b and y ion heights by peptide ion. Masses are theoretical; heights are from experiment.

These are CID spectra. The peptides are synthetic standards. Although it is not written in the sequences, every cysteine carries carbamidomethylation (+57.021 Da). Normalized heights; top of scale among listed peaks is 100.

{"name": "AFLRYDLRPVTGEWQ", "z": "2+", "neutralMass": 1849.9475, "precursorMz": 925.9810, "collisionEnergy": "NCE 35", "mz": [333.156, 488.298, 666.875, 682.336, 695.385, 759.907, 766.388, 816.389, 852.946, 879.472, 890.462, 972.490, 1035.573, 1085.574, 1200.601, 1363.664], "intensity": [1, 3, 1, 2, 3, 27, 97, 9, 19, 3, 2, 2, 7, 100, 3, 4], "label": ["y2", "b4", "b11^2+", "y11^2+", "b12^2+", "b13^2+", "b6", "y7", "b14^2+", "b7", "y14^2+", "y8", "b8", "y9", "y10", "y11"]}

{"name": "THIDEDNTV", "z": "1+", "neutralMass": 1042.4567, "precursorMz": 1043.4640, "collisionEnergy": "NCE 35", "mz": [352.198, 467.225, 577.246, 596.267, 692.273, 711.294, 805.357, 825.337, 926.385, 942.416], "intensity": [19, 22, 2, 27, 3, 61, 13, 67, 100, 5], "label": ["b3", "b4", "y5", "b5", "y6", "b6", "y7", "b7", "b8", "y8"]}

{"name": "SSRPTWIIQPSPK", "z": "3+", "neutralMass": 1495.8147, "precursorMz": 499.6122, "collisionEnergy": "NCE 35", "mz": [244.166, 278.658, 331.172, 335.200, 358.180, 391.742, 414.722, 428.225, 471.264, 484.782, 529.273, 535.293, 556.309, 583.819, 627.336, 661.883, 669.393, 715.352, 782.477, 828.436, 941.520], "intensity": [2, 2, 2, 31, 13, 13, 100, 75, 85, 2, 2, 61, 45, 4, 7, 2, 63, 23, 6, 28, 3], "label": ["y2", "y5^2+", "b3", "y6^2+", "b6^2+", "y7^2+", "b7^2+", "b4", "b8^2+", "y8^2+", "b5", "b9^2+", "y5", "b10^2+", "b11^2+", "y11^2+", "y6", "b6", "y7", "b7", "b8"]}

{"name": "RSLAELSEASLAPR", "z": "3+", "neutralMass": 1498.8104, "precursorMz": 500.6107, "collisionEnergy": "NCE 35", "mz": [175.119, 272.172, 307.685, 335.698, 343.209, 372.206, 379.214, 415.722, 428.262, 443.735, 456.293, 472.264, 479.254, 522.770, 543.325, 557.304, 572.304, 579.312, 614.362, 628.846, 663.357, 670.388, 743.405, 757.420, 830.437, 886.463, 957.500, 1044.532], "intensity": [2, 42, 4, 5, 100, 2, 10, 4, 2, 11, 31, 5, 66, 39, 38, 12, 2, 27, 61, 9, 2, 14, 4, 5, 2, 7, 2, 2], "label": ["y1", "y2", "y6^2+", "b6^2+", "y3", "y7^2+", "b7^2+", "y8^2+", "b4", "b8^2+", "y4", "y9^2+", "b9^2+", "b10^2+", "y5", "b5", "y11^2+", "b11^2+", "y6", "y12^2+", "b13^2+", "b6", "y7", "b7", "y8", "b8", "b9", "b10"]}

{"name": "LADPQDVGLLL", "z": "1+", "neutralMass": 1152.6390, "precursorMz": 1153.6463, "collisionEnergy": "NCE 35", "mz": [525.267, 640.294, 739.362, 796.384, 854.498, 909.468, 969.525, 1022.552, 1040.562], "intensity": [2, 3, 26, 8, 16, 48, 3, 100, 3], "label": ["b5", "b6", "b7", "b8", "y8", "b9", "y9", "b10", "y10"]}

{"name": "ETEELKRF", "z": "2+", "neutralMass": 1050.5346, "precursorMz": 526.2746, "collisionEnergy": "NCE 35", "mz": [166.086, 231.098, 282.187, 322.187, 346.708, 360.140, 411.229, 443.735, 450.282, 461.753, 489.183, 563.366, 602.267, 692.409, 730.362, 821.452, 886.463], "intensity": [7, 4, 1, 34, 9, 4, 21, 100, 35, 70, 5, 37, 4, 24, 1, 16, 6], "label": ["y1", "b2", "y4^2+", "y2", "y5^2+", "b3", "y6^2+", "b7^2+", "y3", "y7^2+", "b4", "y4", "b5", "y5", "b6", "y6", "b7"]}

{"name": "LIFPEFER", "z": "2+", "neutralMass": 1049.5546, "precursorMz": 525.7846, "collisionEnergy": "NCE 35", "mz": [227.175, 339.166, 374.244, 412.701, 451.230, 580.273, 677.325, 824.394], "intensity": [42, 4, 28, 100, 1, 2, 86, 97], "label": ["b2", "y5^2+", "b3", "y6^2+", "y3", "y4", "y5", "y6"]}

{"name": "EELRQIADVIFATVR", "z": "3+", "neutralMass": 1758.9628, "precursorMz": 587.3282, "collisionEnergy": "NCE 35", "mz": [175.119, 274.187, 297.174, 353.716, 375.235, 385.214, 403.250, 420.732, 446.272, 460.764, 478.246, 527.780, 528.278, 552.824, 593.341, 656.336, 657.856, 693.375, 694.904, 706.425, 743.899, 751.446, 769.420, 793.433, 805.493, 840.457, 920.520, 955.484, 991.557, 1054.553, 1167.637], "intensity": [2, 7, 6, 12, 27, 2, 2, 6, 44, 2, 16, 78, 50, 2, 100, 1, 39, 12, 3, 44, 15, 6, 2, 1, 4, 3, 9, 6, 2, 26, 4], "label": ["y1", "y2", "y5^2+", "y6^2+", "y3", "b6^2+", "y7^2+", "b7^2+", "y4", "y8^2+", "b8^2+", "b9^2+", "b4", "y10^2+", "y5", "b5", "b11^2+", "b12^2+", "y12^2+", "y6", "b13^2+", "y13^2+", "b6", "b14^2+", "y7", "b7", "y8", "b8", "y9", "b9", "b10"]}

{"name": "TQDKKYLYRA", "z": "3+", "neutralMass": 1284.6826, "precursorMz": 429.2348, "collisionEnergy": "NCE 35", "mz": [230.114, 246.156, 261.655, 301.169, 343.187, 345.140, 382.701, 407.235, 409.219, 439.243, 471.282, 473.235, 520.774, 522.303, 528.795, 592.825, 598.825, 601.330, 685.367, 764.394, 813.462], "intensity": [29, 4, 8, 14, 29, 42, 35, 16, 81, 5, 99, 5, 4, 57, 100, 18, 6, 23, 39, 3, 10], "label": ["b2", "y2", "y4^2+", "b5^2+", "y5^2+", "b3", "b6^2+", "y6^2+", "y3", "b7^2+", "y7^2+", "b4", "b8^2+", "y4", "y8^2+", "y9^2+", "b9^2+", "b5", "y5", "b6", "y6"]}

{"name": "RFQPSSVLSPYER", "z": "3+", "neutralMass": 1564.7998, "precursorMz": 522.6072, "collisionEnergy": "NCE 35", "mz": [282.642, 304.162, 308.664, 326.158, 382.701, 401.714, 432.235, 458.256, 467.225, 475.751, 501.772, 564.278, 567.793, 616.320, 651.310, 696.351, 703.352, 764.394, 802.421, 863.462, 915.505, 950.494, 1002.537], "intensity": [11, 1, 5, 31, 12, 26, 10, 100, 7, 3, 81, 49, 2, 4, 77, 2, 7, 25, 28, 1, 11, 2, 3], "label": ["y4^2+", "y2", "b5^2+", "y5^2+", "y6^2+", "b7^2+", "b3", "b8^2+", "y3", "y8^2+", "b9^2+", "y4", "y10^2+", "b5", "y5", "b12^2+", "b6", "y6", "b7", "y7", "b8", "y8", "b9"]}

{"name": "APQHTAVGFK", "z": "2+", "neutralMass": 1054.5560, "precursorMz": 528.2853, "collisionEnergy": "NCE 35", "mz": [169.097, 261.158, 294.181, 297.156, 351.203, 380.211, 434.215, 444.240, 450.271, 455.233, 492.767, 521.308, 535.262, 606.299, 622.356, 705.368, 759.415, 762.389, 887.473, 909.458], "intensity": [3, 2, 3, 3, 19, 7, 8, 12, 12, 3, 100, 11, 2, 4, 25, 10, 47, 4, 16, 14], "label": ["b2", "y5^2+", "y2", "b3", "y3", "y7^2+", "b4", "y8^2+", "y4", "b9^2+", "y9^2+", "y5", "b5", "b6", "y6", "b7", "y7", "b8", "y8", "b9"]}

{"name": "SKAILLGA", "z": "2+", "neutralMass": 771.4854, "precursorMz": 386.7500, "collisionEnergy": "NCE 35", "mz": [147.076, 216.134, 260.160, 287.171, 313.715, 342.226, 343.234, 373.245, 400.255, 486.329, 513.340, 557.366, 626.424, 683.445], "intensity": [25, 13, 20, 3, 2, 10, 3, 100, 88, 6, 29, 19, 66, 13], "label": ["y2", "b2", "y3", "b3", "b6^2+", "b7^2+", "y7^2+", "y4", "b4", "y5", "b5", "y6", "b6", "b7"]}

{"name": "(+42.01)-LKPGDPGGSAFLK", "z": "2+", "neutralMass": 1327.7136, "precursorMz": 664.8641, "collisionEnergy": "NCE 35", "mz": [260.197, 284.197, 354.190, 381.250, 382.701, 407.265, 438.271, 523.269, 535.269, 553.298, 565.334, 587.317, 622.356, 650.351, 679.377, 776.430, 891.457, 922.463, 948.479, 1045.531, 1069.531], "intensity": [2, 3, 1, 5, 2, 2, 1, 22, 5, 69, 1, 61, 2, 2, 1, 100, 2, 1, 3, 53, 1], "label": ["y2", "b2", "b7^2+", "b3", "b8^2+", "y3", "b4", "y11^2+", "b11^2+", "b5", "y5", "y12^2+", "y6", "b6", "y7", "y8", "y9", "b10", "y10", "y11", "b11"]}

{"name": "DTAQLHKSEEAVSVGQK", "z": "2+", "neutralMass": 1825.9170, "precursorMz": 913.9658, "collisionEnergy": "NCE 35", "mz": [332.193, 416.178, 431.261, 441.227, 518.293, 529.262, 581.309, 617.362, 649.839, 655.323, 666.321, 688.399, 698.839, 706.381, 748.373, 770.410, 776.884, 794.416, 805.928, 817.441, 840.913, 856.452, 881.448, 946.484, 1010.490, 1033.516, 1139.533, 1161.611, 1210.570, 1298.670, 1309.638, 1396.670, 1411.754, 1495.739, 1552.760], "intensity": [18, 7, 9, 1, 38, 10, 3, 13, 23, 6, 31, 20, 5, 11, 6, 7, 6, 37, 17, 15, 15, 100, 19, 10, 10, 74, 15, 52, 12, 51, 55, 10, 10, 23, 3], "label": ["y3", "b4", "y4", "b8^2+", "y5", "b5", "y11^2+", "y6", "y12^2+", "b12^2+", "b6", "y7", "b13^2+", "y13^2+", "b14^2+", "y14^2+", "b15^2+", "b7", "y15^2+", "y8", "b16^2+", "y16^2+", "b8", "y9", "b9", "y10", "b10", "y11", "b11", "y12", "b12", "b13", "y13", "b14", "b15"]}